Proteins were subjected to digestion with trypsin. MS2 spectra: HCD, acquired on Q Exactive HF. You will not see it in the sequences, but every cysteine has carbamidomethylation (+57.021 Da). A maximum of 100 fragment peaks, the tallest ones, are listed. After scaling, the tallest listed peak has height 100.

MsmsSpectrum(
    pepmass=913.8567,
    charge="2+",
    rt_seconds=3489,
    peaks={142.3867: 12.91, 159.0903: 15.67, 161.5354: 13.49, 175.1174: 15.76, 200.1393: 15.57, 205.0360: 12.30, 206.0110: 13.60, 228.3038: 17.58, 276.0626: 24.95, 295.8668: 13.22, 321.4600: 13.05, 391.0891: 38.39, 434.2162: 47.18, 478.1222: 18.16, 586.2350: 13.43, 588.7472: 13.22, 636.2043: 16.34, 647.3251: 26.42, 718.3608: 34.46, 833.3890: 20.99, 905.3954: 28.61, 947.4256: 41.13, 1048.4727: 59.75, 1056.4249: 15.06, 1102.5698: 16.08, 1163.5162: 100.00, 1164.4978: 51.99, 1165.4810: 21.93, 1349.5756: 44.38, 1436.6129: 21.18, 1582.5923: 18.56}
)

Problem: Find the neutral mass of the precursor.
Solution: 1825.699 Da [(m/z − 1.00728) × 2].

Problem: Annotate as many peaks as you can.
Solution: 1163.52 [y10], 1048.47 [y9], 434.22 [y3], 1349.58 [y11], 947.43 [y8], 391.09 [b3], 718.36 [y6], 647.33 [y5], 276.06 [b2], 1436.61 [y12], 833.39 [y7], 478.12 [b4], 175.12 [y1], 159.09 [W immonium]

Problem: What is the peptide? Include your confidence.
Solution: CDDSWDTNDANVVCR, 99%

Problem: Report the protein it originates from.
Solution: Scavenger receptor cysteine-rich domain-containing protein DMBT1 (Dmbt1, Q60997, Mus musculus), residues 349 to 363; the same sequence is also encoded elsewhere (other genes: 2).

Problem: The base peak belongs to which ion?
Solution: The ion observed at m/z 1163.5162 is y10. It represents the last 10 residues (DTNDANVVCR), charge 1+.

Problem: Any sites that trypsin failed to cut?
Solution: Missed sites: 0.

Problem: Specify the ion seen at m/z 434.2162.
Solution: The identity of the m/z 434.2162 peak is y3: the last 3 residues (VCR), charge 1+.